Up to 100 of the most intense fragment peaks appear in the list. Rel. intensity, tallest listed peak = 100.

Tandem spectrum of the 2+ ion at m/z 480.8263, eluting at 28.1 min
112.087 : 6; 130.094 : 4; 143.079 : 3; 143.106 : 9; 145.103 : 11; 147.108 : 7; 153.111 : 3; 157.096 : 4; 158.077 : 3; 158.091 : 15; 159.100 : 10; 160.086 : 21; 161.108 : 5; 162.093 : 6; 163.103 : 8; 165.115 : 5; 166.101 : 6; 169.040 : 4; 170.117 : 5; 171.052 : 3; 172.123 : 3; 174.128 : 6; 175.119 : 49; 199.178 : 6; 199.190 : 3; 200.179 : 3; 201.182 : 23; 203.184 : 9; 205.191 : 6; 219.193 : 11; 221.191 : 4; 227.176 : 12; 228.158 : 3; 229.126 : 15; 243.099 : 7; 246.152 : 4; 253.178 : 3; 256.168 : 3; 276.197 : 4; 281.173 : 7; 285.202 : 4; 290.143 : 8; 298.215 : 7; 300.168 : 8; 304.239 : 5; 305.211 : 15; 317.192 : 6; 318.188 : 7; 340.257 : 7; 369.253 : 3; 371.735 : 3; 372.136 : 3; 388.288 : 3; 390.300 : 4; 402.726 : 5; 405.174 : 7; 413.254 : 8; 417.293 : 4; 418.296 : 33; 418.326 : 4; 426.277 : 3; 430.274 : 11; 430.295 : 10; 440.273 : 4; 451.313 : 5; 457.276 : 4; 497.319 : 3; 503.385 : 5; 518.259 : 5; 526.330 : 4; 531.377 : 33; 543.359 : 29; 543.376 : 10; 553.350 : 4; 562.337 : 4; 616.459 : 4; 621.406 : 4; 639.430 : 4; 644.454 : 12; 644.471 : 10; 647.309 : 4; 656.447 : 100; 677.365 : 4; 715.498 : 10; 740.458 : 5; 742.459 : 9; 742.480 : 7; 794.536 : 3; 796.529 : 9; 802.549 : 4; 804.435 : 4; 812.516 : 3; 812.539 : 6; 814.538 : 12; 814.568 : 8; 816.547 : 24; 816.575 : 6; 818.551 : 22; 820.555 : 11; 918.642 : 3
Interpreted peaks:
y5: 430.274
y6: 543.359
b1: 418.296
b2: 531.377
a1: 390.300
a2: 503.385
intact tag: 305.211
Assignment: (+304.21)-LLGAAVI, 0.20 or (+304.21)-LIGAAVI, 0.20 or (+304.21)-LLGAAVL, 0.20 or something else, 0.40

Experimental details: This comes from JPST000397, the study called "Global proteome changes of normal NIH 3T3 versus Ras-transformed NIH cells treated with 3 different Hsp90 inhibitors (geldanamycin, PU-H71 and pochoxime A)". The sample is from Mus musculus. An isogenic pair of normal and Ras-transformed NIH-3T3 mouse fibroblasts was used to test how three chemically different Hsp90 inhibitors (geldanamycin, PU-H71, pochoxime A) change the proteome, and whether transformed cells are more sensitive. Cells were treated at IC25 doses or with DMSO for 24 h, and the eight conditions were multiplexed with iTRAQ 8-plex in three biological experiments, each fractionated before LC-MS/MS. Recorded for this sample: material: cultured fibroblast cells; time: 24 h treatment; medium: DMEM with 10% fetal bovine serum; mixed in run: normal NIH-3T3 and Ras-transformed NIH-3T3 cells treated with vehicle (DMSO), geldanamycin, PU-H71 or pochoxime A. The digest was prepared with trypsin. Acquisition instrument: TripleTOF 5600.